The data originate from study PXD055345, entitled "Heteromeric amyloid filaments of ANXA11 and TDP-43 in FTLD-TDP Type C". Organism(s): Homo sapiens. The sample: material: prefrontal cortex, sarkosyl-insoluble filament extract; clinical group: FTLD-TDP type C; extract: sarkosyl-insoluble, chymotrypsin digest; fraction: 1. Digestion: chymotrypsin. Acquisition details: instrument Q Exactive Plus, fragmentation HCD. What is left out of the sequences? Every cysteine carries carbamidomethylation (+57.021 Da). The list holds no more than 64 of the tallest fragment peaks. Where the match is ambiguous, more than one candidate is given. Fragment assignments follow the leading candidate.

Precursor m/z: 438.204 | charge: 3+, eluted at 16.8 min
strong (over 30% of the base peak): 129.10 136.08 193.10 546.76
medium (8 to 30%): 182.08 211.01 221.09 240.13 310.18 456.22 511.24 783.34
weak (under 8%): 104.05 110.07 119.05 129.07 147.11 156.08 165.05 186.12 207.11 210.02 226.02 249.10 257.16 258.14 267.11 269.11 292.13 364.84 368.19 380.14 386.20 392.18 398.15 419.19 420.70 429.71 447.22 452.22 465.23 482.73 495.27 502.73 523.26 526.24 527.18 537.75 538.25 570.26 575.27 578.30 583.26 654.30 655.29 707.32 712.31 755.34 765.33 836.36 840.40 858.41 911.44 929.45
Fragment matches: {"y1 +Y": 182.08, "y2 +K": 310.18, "y4 +ME": 570.26, "y5 +H": 707.32, "y6 +E": 836.36, "y7++ +K": 482.73, "y8++ +G": 511.24, "y9++ +A": 546.76, "y9+++": 364.84, "y10+++ +Y": 419.19, "b2 +GY": 221.09, "b3 +A": 292.13, "y8-NH3++": 502.73, "y9-H2O++": 537.75, "y9-NH3++": 538.25, "a2": 193.10, "int AG": 129.07, "int GK": 186.12, "int KE-H2O": 240.13, "int EH-H2O": 249.10, "int AGK": 257.16, "int KE": 258.14, "int EH": 267.11, "int HM": 269.11, "int EHM-H2O": 380.14, "int AGKE": 386.20, "int EHM": 398.15, "int GKEH": 452.22, "int KEHM": 526.24, "imm(M)": 104.05, "imm(H)": 110.07, "imm(Y)": 136.08}
Top candidate: GYAGKEHMEKY
ID confidence: 99%
Monoisotopic mass: 1311.5918 Da; Share of listed intensity explained: 69%; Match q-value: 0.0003; Protein match: Sterol carrier protein 2 (SCP2, P22307); Location: 164-174; Taxon: Homo sapiens; Precursor neutral mass: 1311.590 Da